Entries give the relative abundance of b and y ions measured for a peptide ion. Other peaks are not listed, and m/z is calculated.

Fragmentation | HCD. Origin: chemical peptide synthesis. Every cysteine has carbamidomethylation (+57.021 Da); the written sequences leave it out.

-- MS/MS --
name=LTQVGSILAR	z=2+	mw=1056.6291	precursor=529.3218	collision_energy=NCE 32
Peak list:
• mz: 944.552, int: 9 = y9
• mz: 843.505, int: 42 = y8
• mz: 715.446, int: 65 = y7
• mz: 616.378, int: 100 = y6
• mz: 559.356, int: 11 = y5
• mz: 499.287, int: 1 = b5
• mz: 472.780, int: 1 = y9++
• mz: 472.324, int: 8 = y4
• mz: 442.266, int: 3 = b4
• mz: 359.240, int: 13 = y3
• mz: 343.198, int: 8 = b3
• mz: 246.156, int: 7 = y2
• mz: 215.139, int: 9 = b2
• mz: 175.119, int: 13 = y1

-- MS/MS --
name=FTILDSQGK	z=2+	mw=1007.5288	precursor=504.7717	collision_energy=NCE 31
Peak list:
• mz: 861.468, int: 32 = y8
• mz: 760.420, int: 91 = y7
• mz: 647.336, int: 100 = y6
• mz: 534.252, int: 55 = y5
• mz: 419.225, int: 29 = y4
• mz: 380.714, int: 1 = y7++
• mz: 362.207, int: 2 = b3
• mz: 332.193, int: 6 = y3
• mz: 249.123, int: 37 = b2
• mz: 204.134, int: 11 = y2
• mz: 147.113, int: 3 = y1

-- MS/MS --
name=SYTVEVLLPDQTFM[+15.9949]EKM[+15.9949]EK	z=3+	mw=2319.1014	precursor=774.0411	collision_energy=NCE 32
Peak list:
• mz: 1528.702, int: 6 = y12
• mz: 1415.618, int: 46 = y11
• mz: 1318.565, int: 6 = y10
• mz: 974.432, int: 10 = y7
• mz: 870.931, int: 7 = y14++
• mz: 827.364, int: 6 = y6
• mz: 821.397, int: 12 = y13++
• mz: 764.855, int: 39 = y12++
• mz: 708.313, int: 100 = y11++
• mz: 680.328, int: 8 = y5
• mz: 602.273, int: 8 = y9++
• mz: 580.261, int: 6 = b5
• mz: 551.286, int: 9 = y4
• mz: 451.219, int: 4 = b4
• mz: 423.191, int: 8 = y3
• mz: 352.150, int: 46 = b3
• mz: 251.103, int: 58 = b2
• mz: 147.113, int: 14 = y1

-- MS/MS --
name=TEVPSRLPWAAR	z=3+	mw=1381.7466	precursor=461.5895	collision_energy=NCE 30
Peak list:
• mz: 713.409, int: 1 = y6
• mz: 641.357, int: 6 = y11++
• mz: 600.325, int: 3 = y5
• mz: 576.835, int: 45 = y10++
• mz: 569.306, int: 1 = b10++
• mz: 527.301, int: 100 = y9++
• mz: 503.272, int: 1 = y4
• mz: 478.775, int: 3 = y8++
• mz: 392.222, int: 1 = b7++
• mz: 330.166, int: 3 = b3
• mz: 317.193, int: 1 = y3
• mz: 300.666, int: 1 = y5++
• mz: 231.098, int: 39 = b2
• mz: 175.119, int: 4 = y1

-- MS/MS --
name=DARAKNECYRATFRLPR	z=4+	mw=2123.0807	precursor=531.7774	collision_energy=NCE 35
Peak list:
• mz: 792.373, int: 2 = b13++
• mz: 785.390, int: 5 = b7
• mz: 670.359, int: 4 = y16+++
• mz: 670.356, int: 4 = y10++
• mz: 656.347, int: 4 = b6
• mz: 594.646, int: 30 = y14+++
• mz: 580.618, int: 10 = b14+++
• mz: 570.967, int: 12 = y13+++
• mz: 542.305, int: 13 = b5
• mz: 528.268, int: 100 = y12+++
• mz: 490.254, int: 10 = y11+++
• mz: 479.561, int: 2 = b12+++
• mz: 473.214, int: 4 = b8++
• mz: 447.240, int: 55 = y10+++
• mz: 430.759, int: 14 = y7++
• mz: 414.210, int: 4 = b4
• mz: 395.240, int: 3 = y6++
• mz: 393.896, int: 9 = y9+++
• mz: 393.199, int: 6 = b7++
• mz: 385.256, int: 14 = y3
• mz: 344.716, int: 5 = y5++
• mz: 343.172, int: 12 = b3
• mz: 328.677, int: 9 = b6++
• mz: 272.172, int: 17 = y2
• mz: 271.656, int: 2 = b5++
• mz: 271.182, int: 2 = y4++
• mz: 193.132, int: 2 = y3++
• mz: 187.071, int: 12 = b2
• mz: 175.119, int: 62 = y1

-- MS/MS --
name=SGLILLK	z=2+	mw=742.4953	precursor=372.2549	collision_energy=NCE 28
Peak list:
• mz: 656.471, int: 65 = y6
• mz: 599.449, int: 67 = y5
• mz: 486.365, int: 100 = y4
• mz: 373.281, int: 60 = y3
• mz: 371.229, int: 24 = b4
• mz: 260.197, int: 38 = y2
• mz: 258.145, int: 55 = b3
• mz: 147.113, int: 46 = y1
• mz: 145.061, int: 20 = b2

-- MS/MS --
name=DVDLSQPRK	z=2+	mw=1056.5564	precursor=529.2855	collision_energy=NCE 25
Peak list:
• mz: 911.458, int: 3 = b8
• mz: 843.468, int: 67 = y7
• mz: 728.441, int: 24 = y6
• mz: 658.304, int: 2 = b6
• mz: 615.357, int: 75 = y5
• mz: 530.246, int: 7 = b5
• mz: 528.325, int: 24 = y4
• mz: 471.772, int: 48 = y8++
• mz: 456.233, int: 1 = b8++
• mz: 443.214, int: 18 = b4
• mz: 422.238, int: 100 = y7++
• mz: 400.267, int: 44 = y3
• mz: 364.724, int: 38 = y6++
• mz: 330.130, int: 91 = b3
• mz: 308.182, int: 2 = y5++
• mz: 303.214, int: 1 = y2
• mz: 215.103, int: 57 = b2
• mz: 147.113, int: 5 = y1

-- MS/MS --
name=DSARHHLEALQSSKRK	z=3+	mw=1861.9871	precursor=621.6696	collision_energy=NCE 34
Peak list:
• mz: 1159.679, int: 9 = y10
• mz: 1046.595, int: 31 = y9
• mz: 917.553, int: 27 = y8
• mz: 846.516, int: 22 = y7
• mz: 817.406, int: 7 = b7
• mz: 733.432, int: 53 = y6
• mz: 717.402, int: 4 = y12++
• mz: 704.322, int: 30 = b6
• mz: 673.334, int: 8 = b12++
• mz: 648.873, int: 7 = y11++
• mz: 629.818, int: 26 = b11++
• mz: 605.373, int: 37 = y5
• mz: 580.343, int: 9 = y10++
• mz: 567.263, int: 31 = b5
• mz: 565.789, int: 27 = b10++
• mz: 523.801, int: 5 = y9++
• mz: 518.341, int: 9 = y4
• mz: 509.247, int: 87 = b9++
• mz: 473.728, int: 100 = b8++
• mz: 459.280, int: 9 = y8++
• mz: 430.204, int: 11 = b4
• mz: 423.761, int: 6 = y7++
• mz: 409.207, int: 50 = b7++
• mz: 367.219, int: 4 = y6++
• mz: 352.665, int: 55 = b6++
• mz: 147.113, int: 16 = y1

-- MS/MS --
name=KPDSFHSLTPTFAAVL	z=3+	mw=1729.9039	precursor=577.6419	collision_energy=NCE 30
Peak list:
• mz: 1429.711, int: 1 = b13
• mz: 1211.605, int: 2 = b11
• mz: 1013.505, int: 12 = b9
• mz: 912.457, int: 3 = b8
• mz: 800.412, int: 3 = b15++
• mz: 750.878, int: 46 = b14++
• mz: 715.359, int: 100 = b13++
• mz: 712.341, int: 3 = b6
• mz: 679.841, int: 60 = b12++
• mz: 606.306, int: 35 = b11++
• mz: 575.282, int: 2 = b5
• mz: 555.783, int: 2 = b10++
• mz: 507.256, int: 8 = b9++
• mz: 456.732, int: 1 = b8++
• mz: 400.190, int: 1 = b7++
• mz: 356.674, int: 1 = b6++
• mz: 341.182, int: 1 = b3
• mz: 302.207, int: 9 = y3
• mz: 231.170, int: 20 = y2
• mz: 226.155, int: 2 = b2
• mz: 132.102, int: 26 = y1

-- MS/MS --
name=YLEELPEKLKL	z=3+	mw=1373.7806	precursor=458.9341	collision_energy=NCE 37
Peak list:
• mz: 1098.641, int: 5 = y9
• mz: 969.598, int: 8 = y8
• mz: 840.555, int: 15 = y7
• mz: 727.471, int: 100 = y6
• mz: 630.419, int: 15 = y5
• mz: 535.240, int: 5 = b4
• mz: 501.376, int: 26 = y4
• mz: 420.781, int: 4 = y7++
• mz: 406.197, int: 7 = b3
• mz: 373.281, int: 12 = y3
• mz: 364.239, int: 56 = y6++
• mz: 277.155, int: 17 = b2
• mz: 260.197, int: 31 = y2
• mz: 132.102, int: 14 = y1

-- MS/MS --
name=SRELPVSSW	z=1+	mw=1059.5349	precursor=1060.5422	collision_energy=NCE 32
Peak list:
• mz: 856.452, int: 23 = b8
• mz: 769.420, int: 10 = b7
• mz: 688.366, int: 10 = y6
• mz: 682.388, int: 12 = b6
• mz: 575.282, int: 100 = y5
• mz: 486.267, int: 35 = b4
• mz: 379.161, int: 13 = y3
• mz: 373.183, int: 32 = b3
• mz: 292.129, int: 5 = y2
• mz: 244.140, int: 16 = b2
• mz: 205.097, int: 14 = y1